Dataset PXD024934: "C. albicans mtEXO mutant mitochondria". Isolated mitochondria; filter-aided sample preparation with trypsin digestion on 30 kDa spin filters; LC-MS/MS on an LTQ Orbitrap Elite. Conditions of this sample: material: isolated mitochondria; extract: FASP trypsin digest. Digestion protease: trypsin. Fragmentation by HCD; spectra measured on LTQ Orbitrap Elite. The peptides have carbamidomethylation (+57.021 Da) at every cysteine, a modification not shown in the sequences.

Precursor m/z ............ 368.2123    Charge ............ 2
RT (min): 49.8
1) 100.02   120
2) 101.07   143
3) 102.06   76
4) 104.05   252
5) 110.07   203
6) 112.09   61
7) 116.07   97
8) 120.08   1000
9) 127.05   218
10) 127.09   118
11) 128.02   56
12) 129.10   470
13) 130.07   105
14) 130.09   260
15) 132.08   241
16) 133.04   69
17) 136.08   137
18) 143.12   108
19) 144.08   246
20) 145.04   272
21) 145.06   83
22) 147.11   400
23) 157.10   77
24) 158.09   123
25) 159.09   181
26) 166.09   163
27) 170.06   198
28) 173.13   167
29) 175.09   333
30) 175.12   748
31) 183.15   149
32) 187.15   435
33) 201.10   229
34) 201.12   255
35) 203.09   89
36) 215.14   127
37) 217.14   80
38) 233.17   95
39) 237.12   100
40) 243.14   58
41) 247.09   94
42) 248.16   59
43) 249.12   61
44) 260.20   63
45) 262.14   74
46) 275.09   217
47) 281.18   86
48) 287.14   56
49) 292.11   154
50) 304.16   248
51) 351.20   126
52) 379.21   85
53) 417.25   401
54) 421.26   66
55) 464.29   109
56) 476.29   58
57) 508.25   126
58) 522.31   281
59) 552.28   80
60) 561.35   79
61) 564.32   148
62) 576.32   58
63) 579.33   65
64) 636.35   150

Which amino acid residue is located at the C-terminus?
The residue is arginine (R).

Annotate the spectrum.
112.09 = imm R-NH3, 120.08 = imm F, 129.10 = a(2)+, 157.10 = b(2)+, 158.09 = y(1)-NH3+, 175.12 = y(1)+, 379.21 = y(3)+, 579.33 = y(5)+, 636.35 = y(6)+

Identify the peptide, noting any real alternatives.
1. VGSIFGR: 0.95

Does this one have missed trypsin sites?
No missed sites.

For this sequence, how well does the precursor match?
The calculated m/z is 368.2110, so the error is +3.4 ppm.